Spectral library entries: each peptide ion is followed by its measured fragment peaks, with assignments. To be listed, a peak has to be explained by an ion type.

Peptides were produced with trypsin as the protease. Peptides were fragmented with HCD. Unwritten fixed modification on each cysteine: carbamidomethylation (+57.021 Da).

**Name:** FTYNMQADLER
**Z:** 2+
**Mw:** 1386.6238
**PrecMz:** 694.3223
ProductMz | rel. int. | Annotation
:--- | :--- | :---
175.119 | 41 | y1
221.129 | 61 | a2
231.115 | 28 | b2-H2O
237.123 | 17 | int. TY-CO
249.124 | 37 | b2
250.119 | 16 | int. YN-CO
265.118 | 12 | int. TY
278.114 | 30 | int. YN
394.177 | 15 | b3-H2O
417.248 | 37 | y3
532.273 | 24 | y4
603.312 | 67 | y5
714.347 | 14 | y6-NH3
731.370 | 78 | y6
862.412 | 73 | y7
959.424 | 29 | y8-NH3
976.455 | 100 | y8
1122.496 | 15 | y9-NH3
1139.518 | 84 | y9
1240.573 | 19 | y10
//
Conf.: 0.99